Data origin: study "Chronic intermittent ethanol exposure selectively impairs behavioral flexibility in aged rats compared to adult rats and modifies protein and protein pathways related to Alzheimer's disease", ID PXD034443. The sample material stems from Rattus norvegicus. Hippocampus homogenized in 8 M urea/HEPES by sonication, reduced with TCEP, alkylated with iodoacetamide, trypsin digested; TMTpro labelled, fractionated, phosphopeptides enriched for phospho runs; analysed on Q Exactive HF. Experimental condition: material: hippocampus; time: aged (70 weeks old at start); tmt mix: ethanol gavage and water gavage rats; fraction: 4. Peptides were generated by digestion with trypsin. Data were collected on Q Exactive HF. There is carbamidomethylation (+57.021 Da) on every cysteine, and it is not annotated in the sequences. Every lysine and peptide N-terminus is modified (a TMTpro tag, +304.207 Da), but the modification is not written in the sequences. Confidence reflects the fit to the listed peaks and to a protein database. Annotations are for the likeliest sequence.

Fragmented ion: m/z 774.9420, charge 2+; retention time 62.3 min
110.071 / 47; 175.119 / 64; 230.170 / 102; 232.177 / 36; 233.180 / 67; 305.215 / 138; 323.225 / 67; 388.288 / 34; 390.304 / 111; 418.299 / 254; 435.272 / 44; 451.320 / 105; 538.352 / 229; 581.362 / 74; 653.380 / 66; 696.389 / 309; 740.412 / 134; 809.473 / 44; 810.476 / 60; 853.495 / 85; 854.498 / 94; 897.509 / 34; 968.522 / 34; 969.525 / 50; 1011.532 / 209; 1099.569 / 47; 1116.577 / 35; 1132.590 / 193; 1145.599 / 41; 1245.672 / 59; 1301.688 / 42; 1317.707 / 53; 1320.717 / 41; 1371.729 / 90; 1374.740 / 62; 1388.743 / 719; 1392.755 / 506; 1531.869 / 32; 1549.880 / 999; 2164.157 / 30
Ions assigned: y1 +K 451.320; y2 +S 538.352; y3 +D 653.380; y4 +S 740.412; y5 +L 853.495; y6 +D 968.522; b1 +I 418.299; b2 +Y 581.362; b3 +D 696.389; b4 +L 809.473; b6 +SD 1011.532; a1 390.304; tag ion 305.215
Hits:
1) IYDLSDSK	very high
Modifications: only the fixed ones
Chemical formula: C57[13C]14H115N11[15N]4O22
Precursor error: +0.1 ppm
Explained intensity: 33%
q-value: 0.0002
Protein: Testis expressed 2 (Tex2, G3V9L1)
Location: 602-609
Taxon: Rattus norvegicus
Observed mass: 1547.869 Da